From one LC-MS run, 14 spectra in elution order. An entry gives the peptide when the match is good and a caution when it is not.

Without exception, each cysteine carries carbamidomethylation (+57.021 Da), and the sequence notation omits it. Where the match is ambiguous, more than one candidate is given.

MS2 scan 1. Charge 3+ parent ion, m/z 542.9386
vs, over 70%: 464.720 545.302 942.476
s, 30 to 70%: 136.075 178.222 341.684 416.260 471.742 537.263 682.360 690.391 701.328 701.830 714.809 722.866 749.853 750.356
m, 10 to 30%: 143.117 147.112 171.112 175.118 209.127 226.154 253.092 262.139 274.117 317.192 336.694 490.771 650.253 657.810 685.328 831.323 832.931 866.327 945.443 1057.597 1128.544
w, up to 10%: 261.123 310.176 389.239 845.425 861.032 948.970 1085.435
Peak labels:
  175.118 y1 +R
  317.192 y3 +AA
  416.260 y4 +V
  545.302 y5 +E
  682.360 y6 +H
  341.684 y6++
  845.425 y7 +Y
  942.476 y8 +P
  471.742 y8++
  1128.544 y10 +GE
  657.810 y11++ +W
  701.328 y12++ +S
  749.853 y13++ +P
  226.154 b2 +KP
  685.328 b6
  945.443 b8 +PY
  209.127 b2-NH3
  537.263 parent-NH3+++
  143.117 internal VA-CO
  171.112 internal VA
  261.123 internal PY
  274.117 internal SW
  136.075 imm Y
  701.830 y12++ iso1
  750.356 y13++ iso1
Sequence: KPSWGEPYHEVAAR [0.99]
Bond coverage: 11 of 13 | Source protein: Phosphoglycerate mutase (MSMEI_0944, I7G4H8) | Location: 114-127 | Taxon: Mycolicibacterium smegmatis | Precursor neutral mass: 1625.794 Da

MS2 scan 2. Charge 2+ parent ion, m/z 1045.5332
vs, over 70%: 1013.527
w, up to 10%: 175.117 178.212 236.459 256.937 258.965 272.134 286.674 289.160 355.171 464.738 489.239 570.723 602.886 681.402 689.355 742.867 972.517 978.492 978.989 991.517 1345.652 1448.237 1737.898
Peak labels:
  175.117 y1 +R
  289.160 y2 +N
  489.239 y4 +AE
  689.355 y6 +TV
  1345.652 y12
  272.134 y2-NH3
  681.402 b6-CH4SO
  742.867 b13-H2O++
  1737.898 b16-CH4SO
  1013.527 parent-CH4SO++
Sequence: M[Oxidation]LISQRPTLSEETVAENR [0.90]
Bond coverage: 5 of 17 | Source protein: DNA-directed RNA polymerase subunit alpha (rpoA, A0QSL8) | Location: 1-18 | Taxon: Mycolicibacterium smegmatis | Precursor neutral mass: 2089.052 Da

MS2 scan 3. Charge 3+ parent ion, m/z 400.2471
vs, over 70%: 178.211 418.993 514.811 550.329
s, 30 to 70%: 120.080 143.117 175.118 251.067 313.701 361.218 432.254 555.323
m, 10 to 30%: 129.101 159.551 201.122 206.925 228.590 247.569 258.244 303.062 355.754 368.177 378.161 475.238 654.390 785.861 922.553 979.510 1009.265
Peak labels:
  175.118 y1 +R
  361.218 y3 +SV
  432.254 y4 +A
  514.811 y9++
  550.329 y10++ +A
  555.323 b5
  654.390 b6 +V
  313.701 y6-H2O++
  143.117 a2
Sequence: VAVREVLASVR [0.99]
Bond coverage: 7 of 10 | Source protein: Diacylglycerol kinase catalytic region (MSMEI_1879, I7G5B6) | Location: 178-188 | Taxon: Mycolicibacterium smegmatis | Precursor neutral mass: 1197.719 Da

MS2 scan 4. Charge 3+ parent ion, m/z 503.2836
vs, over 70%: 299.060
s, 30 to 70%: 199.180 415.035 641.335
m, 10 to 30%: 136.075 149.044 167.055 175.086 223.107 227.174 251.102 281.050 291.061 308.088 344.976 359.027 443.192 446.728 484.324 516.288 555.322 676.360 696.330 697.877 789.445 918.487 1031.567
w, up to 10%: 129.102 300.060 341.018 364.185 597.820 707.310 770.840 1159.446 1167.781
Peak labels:
  676.360 y7
  789.445 y8 +I
  918.487 y9 +E
  1031.567 y10 +I
  516.288 y10++
  597.820 y11++ +Y
  641.335 y12++ +S
  697.877 y13++ +L
  227.174 b2 +IL
  129.102 y1-H2O
  199.180 a2
  364.185 internal LSY
  136.075 imm Y
Sequence: ILSYIEIGKSEGAK [0.99]
Bond coverage: 7 of 13 | Precursor neutral mass: 1506.829 Da

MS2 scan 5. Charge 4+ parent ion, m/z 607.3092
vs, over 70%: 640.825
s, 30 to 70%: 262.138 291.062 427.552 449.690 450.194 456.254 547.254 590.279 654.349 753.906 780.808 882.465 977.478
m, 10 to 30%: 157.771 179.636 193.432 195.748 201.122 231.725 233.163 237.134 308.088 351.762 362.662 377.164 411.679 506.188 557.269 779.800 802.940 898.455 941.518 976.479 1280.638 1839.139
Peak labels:
  898.455 y8
  1280.638 y12
  640.825 y12++
  427.552 y12+++
  456.254 b4
  654.349 b6 +PT
  882.465 b8 +VE
  977.478 y18-NH3++
  590.279 internal PTVEY
Sequence: LRADPTVEYTPEGVAHLEAETK [0.60]
Precursor neutral mass: 2425.208 Da

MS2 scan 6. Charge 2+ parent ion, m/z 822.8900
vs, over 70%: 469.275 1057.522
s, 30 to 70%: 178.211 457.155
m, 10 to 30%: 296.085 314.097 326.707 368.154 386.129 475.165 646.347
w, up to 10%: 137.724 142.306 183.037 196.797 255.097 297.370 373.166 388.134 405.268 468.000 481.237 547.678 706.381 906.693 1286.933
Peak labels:
  646.347 y6
  1057.522 y10
  388.134 b3 +[Acetyl]-TED
  475.165 b4 +S
  255.097 b2-H2O
  457.155 b4-H2O
Sequence: [Acetyl]-TEDSLPNAEAGTEIR [0.90]
Bond coverage: 4 of 14 | Source protein: Integral membrane protein (MSMEG_4209, A0QZZ8) | Location: 2-16 | Taxon: Mycolicibacterium smegmatis | Precursor neutral mass: 1643.765 Da

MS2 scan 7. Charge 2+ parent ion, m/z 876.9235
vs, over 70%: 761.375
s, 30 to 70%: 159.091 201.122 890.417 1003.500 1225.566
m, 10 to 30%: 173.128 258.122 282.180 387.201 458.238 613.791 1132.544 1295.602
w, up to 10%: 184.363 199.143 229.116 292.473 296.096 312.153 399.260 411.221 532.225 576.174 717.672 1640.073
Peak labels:
  761.375 y7
  890.417 y8 +E
  1003.500 y9 +L
  1132.544 y10 +E
  1295.602 y11 +Y
  201.122 b2 +TV
  387.201 b3 +W
  458.238 b4 +A
  173.128 a2
  258.122 internal WA
  159.091 imm W
Sequence: TVWAYELEPTETGTR [0.99]
Bond coverage: 7 of 14 | Source protein: Cyclase/dehydrase (MSMEG_5690, A0R435) | Location: 86-100 | Taxon: Mycolicibacterium smegmatis | Precursor neutral mass: 1751.832 Da

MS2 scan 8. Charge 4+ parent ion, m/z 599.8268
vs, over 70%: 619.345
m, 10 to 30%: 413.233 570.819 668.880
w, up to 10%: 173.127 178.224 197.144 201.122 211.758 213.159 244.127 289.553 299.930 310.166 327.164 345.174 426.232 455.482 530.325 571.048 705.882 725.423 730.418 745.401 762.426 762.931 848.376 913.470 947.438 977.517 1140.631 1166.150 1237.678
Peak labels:
  530.325 y4
  1140.631 y9
  570.819 y9++
  1237.678 y10 +P
  619.345 y10++
  413.233 y10+++
  668.880 y11++ +V
  725.423 y12++ +L
  244.127 b3 +SGV
  345.174 b4 +T
  848.376 b9
  947.438 b10 +V
  327.164 b4-H2O
  426.232 b5-H2O
  173.127 internal VT-CO
  201.122 internal VT
  213.159 internal VL
Sequence: SGVTVSMADVLVPPQKQEILER [0.90]
Bond coverage: 8 of 21 | Source protein: DNA-directed RNA polymerase subunit beta' (rpoC, A0QS66) | Location: 726-747 | Taxon: Mycolicibacterium smegmatis | Precursor neutral mass: 2395.278 Da

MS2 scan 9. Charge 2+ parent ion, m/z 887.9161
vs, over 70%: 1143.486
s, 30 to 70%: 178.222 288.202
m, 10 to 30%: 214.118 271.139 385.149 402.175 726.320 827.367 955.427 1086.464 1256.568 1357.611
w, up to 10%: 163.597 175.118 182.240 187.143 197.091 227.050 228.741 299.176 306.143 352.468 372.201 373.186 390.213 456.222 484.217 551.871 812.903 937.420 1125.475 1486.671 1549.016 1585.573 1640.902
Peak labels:
  175.118 y1 +R
  288.202 y2 +L
  726.320 y5 +CYD
  827.367 y6 +T
  955.427 y7 +Q
  1086.464 y8 +M
  1143.486 y9 +G
  1256.568 y10 +I
  1357.611 y11 +T
  214.118 b2 +VN
  271.139 b3 +G
  937.420 y7-H2O
  1125.475 y9-H2O
  1486.671 y12-H2O
  197.091 b2-NH3
  306.143 internal GFT
Sequence: VNGFTIGMQTCYDLR [0.99]
Bond coverage: 11 of 14 | Source protein: Nitrilase/cyanide hydratase and apolipoprotein N-acyltransferase (MSMEG_3347, A0QXL6) | Location: 140-154 | Taxon: Mycolicibacterium smegmatis | Precursor neutral mass: 1773.818 Da

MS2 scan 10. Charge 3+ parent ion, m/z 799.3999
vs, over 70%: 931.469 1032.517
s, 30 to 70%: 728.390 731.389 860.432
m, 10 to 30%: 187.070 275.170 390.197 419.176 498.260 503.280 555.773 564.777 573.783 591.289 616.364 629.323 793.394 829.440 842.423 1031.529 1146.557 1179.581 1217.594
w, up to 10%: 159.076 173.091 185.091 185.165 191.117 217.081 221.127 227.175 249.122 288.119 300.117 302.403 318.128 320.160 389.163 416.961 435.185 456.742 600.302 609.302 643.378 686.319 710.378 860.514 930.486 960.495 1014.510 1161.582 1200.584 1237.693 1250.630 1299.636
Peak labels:
  275.170 y3 +GAK
  390.197 y4 +D
  503.280 y5 +L
  616.364 y6 +L
  731.389 y7 +D
  860.432 y8 +E
  931.469 y9 +A
  1032.517 y10 +T
  1179.581 y11 +F
  1250.630 y12 +A
  187.070 b2 +AD
  629.323 b7
  728.390 b8 +V
  829.440 b9 +T
  930.486 b10 +T
  1031.529 b11 +T
  1146.557 b12 +D
  573.783 b12++
  1217.594 b13 +A
  609.302 b13++
  842.423 y8-H2O
  1161.582 y11-H2O
  710.378 b8-H2O
  456.742 b10-H2O++
  1014.510 b11-NH3
  564.777 b12-H2O++
  600.302 b13-H2O++
  159.076 a2
  793.394 parent-H2O+++
  173.091 internal TA
  217.081 internal TD
  221.127 internal FT-CO
  227.175 internal LL
  249.122 internal FT
  288.119 internal TDA
  300.117 internal TTD-H2O
  318.128 internal TTD
  320.160 internal AFT
  389.163 internal TTDA
  419.176 internal TTTD
  435.185 internal TDAF
Sequence: ADGSGKLVTTTDAFTAEDLLDGAK [0.99]
Bond coverage: 16 of 23 | Source protein: Superoxide dismutase [Cu-Zn] (sodC, A0QQQ1) | Location: 162-185 | Taxon: Mycolicibacterium smegmatis | Precursor neutral mass: 2395.178 Da

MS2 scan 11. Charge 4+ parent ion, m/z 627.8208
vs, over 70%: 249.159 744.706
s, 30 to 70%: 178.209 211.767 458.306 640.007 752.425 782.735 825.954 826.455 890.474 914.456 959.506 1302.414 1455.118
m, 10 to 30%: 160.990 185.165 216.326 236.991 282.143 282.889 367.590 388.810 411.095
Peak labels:
  458.306 y4
  752.425 y13++
  825.954 y14++ +F
  890.474 y15++ +E
  744.706 y19+++
  249.159 a2
  826.455 y14++ iso1
Sequence: YLDEAHEFFEQRGPFAIVIAR [0.90]
Bond coverage: 5 of 20 | Source protein: Membrane protein (MSMEG_0750, A0QQG9) | Location: 122-142 | Taxon: Mycolicibacterium smegmatis | Precursor neutral mass: 2507.254 Da

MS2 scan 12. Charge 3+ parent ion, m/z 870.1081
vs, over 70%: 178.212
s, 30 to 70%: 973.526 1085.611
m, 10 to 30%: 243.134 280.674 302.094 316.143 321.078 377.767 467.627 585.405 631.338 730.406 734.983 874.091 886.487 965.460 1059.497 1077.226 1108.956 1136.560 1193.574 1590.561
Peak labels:
  631.338 y5
  730.406 y6 +V
  886.487 y8 +GV
  973.526 y9 +S
  1136.560 b10
  1193.574 b11 +G
Sequence: VEQTAHELLDGLEAESGVVDIVER [0.90]
Bond coverage: 6 of 23 | Precursor neutral mass: 2607.302 Da

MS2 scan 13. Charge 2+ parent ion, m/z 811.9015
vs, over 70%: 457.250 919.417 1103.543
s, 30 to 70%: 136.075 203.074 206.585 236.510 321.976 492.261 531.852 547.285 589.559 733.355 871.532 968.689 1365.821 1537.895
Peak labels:
  457.250 y4
  733.355 y6 +FE
  919.417 y8 +AD
  1103.543 y10 +AI
Sequence: APFGFAIADFEPGQR [0.90]
Bond coverage: 4 of 14 | Precursor neutral mass: 1621.788 Da

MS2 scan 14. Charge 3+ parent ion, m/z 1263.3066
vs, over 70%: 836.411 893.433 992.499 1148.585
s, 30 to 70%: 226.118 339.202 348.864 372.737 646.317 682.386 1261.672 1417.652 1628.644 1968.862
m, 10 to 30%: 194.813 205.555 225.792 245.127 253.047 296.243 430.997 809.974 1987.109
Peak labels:
  836.411 y8
  893.433 y9 +G
  992.499 y10 +V
  1148.585 y12 +GV
  1261.672 y13 +I
  1417.652 b14
  226.118 internal PQ
  245.127 internal PF
  339.202 internal PQI
Sequence: AFDTEGDPQKATGVAPQIVDEPFIIGVVGPAFSGETK [0.60]
Precursor neutral mass: 3786.898 Da

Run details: The biological material was derived from Mycolicibacterium smegmatis. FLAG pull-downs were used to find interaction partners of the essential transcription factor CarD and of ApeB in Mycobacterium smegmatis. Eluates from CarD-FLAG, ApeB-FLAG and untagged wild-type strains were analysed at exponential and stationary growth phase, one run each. Recorded for this sample: material: cells; genotype: CarD-FLAG; treatment: anhydrotetracycline induction; dose: 1 ng/mL anhydrotetracycline; time: stationary phase (24 h); medium: Middlebrook 7H9 with 0.2% glycerol and 0.05% Tween 80; extract: anti-FLAG immunoprecipitation eluate. The protease used was trypsin. The peptide ions were fragmented by HCD; the mass spectrometer was Orbitrap Fusion Lumos.